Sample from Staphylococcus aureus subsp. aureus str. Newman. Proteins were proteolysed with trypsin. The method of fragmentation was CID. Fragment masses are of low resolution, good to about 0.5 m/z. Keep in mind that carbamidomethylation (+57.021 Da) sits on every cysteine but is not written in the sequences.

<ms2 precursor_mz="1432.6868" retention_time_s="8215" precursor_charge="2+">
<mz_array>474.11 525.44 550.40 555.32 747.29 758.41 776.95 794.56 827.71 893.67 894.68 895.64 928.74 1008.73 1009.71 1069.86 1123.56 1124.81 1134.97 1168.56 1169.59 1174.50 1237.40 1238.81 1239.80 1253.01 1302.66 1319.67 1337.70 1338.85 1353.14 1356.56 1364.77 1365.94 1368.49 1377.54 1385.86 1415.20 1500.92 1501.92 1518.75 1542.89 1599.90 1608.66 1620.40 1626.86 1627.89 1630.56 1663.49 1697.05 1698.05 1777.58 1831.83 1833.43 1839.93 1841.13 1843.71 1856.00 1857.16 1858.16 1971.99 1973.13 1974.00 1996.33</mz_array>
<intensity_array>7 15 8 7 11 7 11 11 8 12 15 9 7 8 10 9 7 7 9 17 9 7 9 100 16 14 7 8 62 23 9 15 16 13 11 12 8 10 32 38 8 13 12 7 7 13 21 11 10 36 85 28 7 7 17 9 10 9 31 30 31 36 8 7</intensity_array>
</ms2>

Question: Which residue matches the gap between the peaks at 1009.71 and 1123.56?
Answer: For a gap of 113.85, the match is asparagine (N), with residue mass 114.04.

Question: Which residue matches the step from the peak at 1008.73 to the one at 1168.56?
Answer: The residue mass of cysteine (C) with carbamidomethylation is 160.03, which matches the gap of 159.83.

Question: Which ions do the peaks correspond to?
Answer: {"y5": 525.44, "y9": 894.68, "y10 +D": 1009.71, "y11 +N": 1123.56, "y12 +D": 1238.81, "y13 +V": 1337.70, "y14 +Y": 1500.92, "y15 +V": 1599.90, "y16 +P": 1697.05, "y17 +C": 1857.16, "y18 +D": 1971.99, "y24++": 1368.49, "b6": 794.56, "b7 +V": 893.67, "b8 +D": 1008.73, "b9 +C": 1168.56, "b11 +PV": 1364.77, "b13 +YV": 1626.86, "b15 +DN": 1856.00, "y17-NH3": 1839.93, "y23-H2O++": 1302.66, "y9 iso1": 895.64, "b9 iso1": 1169.59, "y12 iso1": 1239.80, "y13 iso1": 1338.85, "b11 iso1": 1365.94, "y14 iso1": 1501.92, "y17 iso1": 1858.16, "y18 iso1": 1973.13}

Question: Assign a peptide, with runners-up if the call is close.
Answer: EIFEQFVDCPVYVDNDANIAALGEK[Label:13C(6)15N(2)]
Est. probability: 0.99

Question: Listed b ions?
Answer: b6, b7, b8, b9, b11, b13 and b15.

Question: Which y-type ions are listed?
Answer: y5, y9, y10, y11, y12, y13, y14, y15, y16, y17, y18 and y24.